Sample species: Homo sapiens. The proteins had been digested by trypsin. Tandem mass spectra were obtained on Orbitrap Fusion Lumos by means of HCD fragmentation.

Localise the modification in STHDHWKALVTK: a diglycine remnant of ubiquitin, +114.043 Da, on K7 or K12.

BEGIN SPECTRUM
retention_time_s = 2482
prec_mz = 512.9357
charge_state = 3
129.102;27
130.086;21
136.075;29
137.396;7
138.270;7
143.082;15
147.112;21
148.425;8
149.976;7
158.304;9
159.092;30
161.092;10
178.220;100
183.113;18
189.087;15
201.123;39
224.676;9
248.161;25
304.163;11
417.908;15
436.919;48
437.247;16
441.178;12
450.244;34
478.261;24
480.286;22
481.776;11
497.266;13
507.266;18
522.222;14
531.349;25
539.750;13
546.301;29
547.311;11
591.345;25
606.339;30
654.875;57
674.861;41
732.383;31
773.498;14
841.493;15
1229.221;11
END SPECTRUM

The modification is assigned to K7: STHDHWK[GG]ALVTK. Localization to K7 is in line with y1 at 147.112, y2 at 248.161 and y5 at 531.349; localization to K12 is not.

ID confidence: confident, 99%
Peak labels:
129.102 y1-H2O
130.086 y1-NH3
147.112 y1
159.092 imm. W
161.092 a2
189.087 b2
248.161 y2
441.178 b4
450.244 y10(3+)
480.286 y7(2+)
507.266 precursor-NH3(3+)
531.349 y5
606.339 y9(2+)
674.861 y10(2+)
773.498 y6